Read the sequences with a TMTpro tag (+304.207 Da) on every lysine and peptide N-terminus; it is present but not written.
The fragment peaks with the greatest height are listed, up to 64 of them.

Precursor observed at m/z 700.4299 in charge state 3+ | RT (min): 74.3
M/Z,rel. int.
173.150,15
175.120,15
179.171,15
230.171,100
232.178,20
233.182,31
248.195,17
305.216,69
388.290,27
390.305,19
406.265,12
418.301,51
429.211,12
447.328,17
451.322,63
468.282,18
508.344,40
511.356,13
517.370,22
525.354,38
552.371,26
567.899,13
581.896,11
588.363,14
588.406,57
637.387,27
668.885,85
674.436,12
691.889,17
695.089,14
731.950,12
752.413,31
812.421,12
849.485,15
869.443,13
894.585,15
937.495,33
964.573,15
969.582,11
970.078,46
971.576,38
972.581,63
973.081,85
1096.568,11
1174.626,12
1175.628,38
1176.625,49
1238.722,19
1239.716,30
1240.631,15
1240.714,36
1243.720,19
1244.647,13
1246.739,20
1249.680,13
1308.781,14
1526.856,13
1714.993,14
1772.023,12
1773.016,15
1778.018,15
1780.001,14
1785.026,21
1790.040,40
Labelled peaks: 305.22 is whole tag, 451.32 is y1, 418.30 is b1, 508.34 is y2, 525.35 is b4(2+), 937.50 is y6, 752.41 is y4, 637.39 is y3, 390.31 is a1, 1249.68 is y9, 674.44 is b7(2+), 731.95 is b8(2+), 581.90 is b5(2+)
Plausible peptides:
#1 LKAQLGQDEGK 0.99
Modifications: only the fixed ones
Elemental formula: C74[13C]21H162N18[15N]6O27
Calculated monoisotopic mass: 2098.2568 Da
Mass error: +5.3 ppm
Bond coverage: 8 of 10
Source protein: Histidine--tRNA ligase, cytoplasmic (Hars1, Q61035)
Position in protein: 41-51
Neutral mass: 2098.268 Da
Residues whose order the peaks leave open: A3-Q4, G6-Q7

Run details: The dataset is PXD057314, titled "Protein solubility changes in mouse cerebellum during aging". Sample: Mus musculus. Conditions of this sample: run type: fraction series; material: cerebellum; fraction: 20. Cleavage enzyme: trypsin. Instrument: Orbitrap Exploris 480; fragmentation: HCD.